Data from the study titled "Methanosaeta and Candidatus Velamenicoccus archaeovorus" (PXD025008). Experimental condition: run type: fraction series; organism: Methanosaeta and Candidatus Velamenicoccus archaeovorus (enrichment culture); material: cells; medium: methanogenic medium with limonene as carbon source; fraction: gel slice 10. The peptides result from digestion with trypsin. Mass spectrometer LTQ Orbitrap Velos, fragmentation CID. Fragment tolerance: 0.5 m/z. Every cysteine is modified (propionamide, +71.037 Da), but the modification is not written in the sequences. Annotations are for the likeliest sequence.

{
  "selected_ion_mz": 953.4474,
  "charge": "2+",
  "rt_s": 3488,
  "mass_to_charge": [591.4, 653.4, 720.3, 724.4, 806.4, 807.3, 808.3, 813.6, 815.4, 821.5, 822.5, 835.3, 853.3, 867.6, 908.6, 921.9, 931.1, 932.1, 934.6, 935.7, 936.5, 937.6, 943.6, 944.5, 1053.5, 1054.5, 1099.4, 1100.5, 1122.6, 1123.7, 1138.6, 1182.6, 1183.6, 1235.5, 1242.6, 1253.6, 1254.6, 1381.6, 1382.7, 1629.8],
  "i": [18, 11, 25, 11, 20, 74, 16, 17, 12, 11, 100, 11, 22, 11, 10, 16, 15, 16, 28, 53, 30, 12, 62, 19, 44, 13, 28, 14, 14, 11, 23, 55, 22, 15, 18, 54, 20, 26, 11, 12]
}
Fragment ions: [(591.4, "y5"), (720.3, "y6"), (807.3, "y7"), (1053.5, "y9"), (1182.6, "y10"), (1253.6, "y11"), (1381.6, "y12"), (1629.8, "y14"), (815.4, "y14(2+)"), (653.4, "b5"), (724.4, "b6"), (853.3, "b7"), (1099.4, "b9"), (1235.5, "y11-H2O"), (806.4, "y14-H2O(2+)"), (835.3, "b7-H2O"), (934.6, "b8-H2O"), (808.3, "y7+i"), (1054.5, "y9+i"), (1100.5, "b9+i"), (1183.6, "y10+i"), (1254.6, "y11+i"), (1382.7, "y12+i")]
Top hit: IYTFQAEVFSEEESAR (0.99)
Modified residues: none
Elemental formula: C85H124N20O30
Calculated monoisotopic mass: 1904.8792 Da
Mass error: +0.5 ppm
Cleavages seen: 8 of 15
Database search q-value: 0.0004